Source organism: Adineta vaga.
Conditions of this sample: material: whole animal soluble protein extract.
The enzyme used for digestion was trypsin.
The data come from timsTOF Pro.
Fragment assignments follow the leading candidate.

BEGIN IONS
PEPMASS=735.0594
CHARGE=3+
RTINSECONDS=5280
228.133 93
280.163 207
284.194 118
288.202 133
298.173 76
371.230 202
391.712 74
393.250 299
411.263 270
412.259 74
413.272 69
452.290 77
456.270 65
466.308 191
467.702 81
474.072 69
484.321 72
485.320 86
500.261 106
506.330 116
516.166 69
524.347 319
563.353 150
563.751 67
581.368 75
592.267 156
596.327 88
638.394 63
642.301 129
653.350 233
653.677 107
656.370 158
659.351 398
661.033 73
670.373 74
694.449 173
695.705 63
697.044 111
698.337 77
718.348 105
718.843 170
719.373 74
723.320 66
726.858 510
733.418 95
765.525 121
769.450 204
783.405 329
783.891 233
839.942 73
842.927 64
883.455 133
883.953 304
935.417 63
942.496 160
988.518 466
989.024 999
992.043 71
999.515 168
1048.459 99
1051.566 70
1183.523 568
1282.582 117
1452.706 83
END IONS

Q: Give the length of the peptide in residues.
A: Length: 20 residues.

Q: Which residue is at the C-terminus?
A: Arginine [R].

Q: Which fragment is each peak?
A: 288.202 y(2) +LR | 391.712 y(6)²⁺ | 563.751 y(9)²⁺ +NDD | 1183.523 y(10) +G | 592.267 y(10)²⁺ | 1282.582 y(11) +V | 698.337 y(12)²⁺ +L | 1452.706 y(13) +G | 726.858 y(13)²⁺ | 783.405 y(14)²⁺ +I | 839.942 y(15)²⁺ +L | 883.455 y(16)²⁺ +S | 988.518 y(18)²⁺ +PL | 659.351 y(18)³⁺ | 697.044 y(19)³⁺ +L | 228.133 b(2) +NL | 638.394 b(6) | 456.270 y(3)-H2O | 718.348 y(13)-NH3²⁺ | 371.230 internal SLIG | 411.263 internal LPLS | 524.347 internal PLSLI | 581.368 internal PLSLIG | 718.843 y(13)-NH3²⁺ isotope | 989.024 y(18)²⁺ isotope

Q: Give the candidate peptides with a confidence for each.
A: NLPLSLIGLVGNDDNGHWLR - 0.99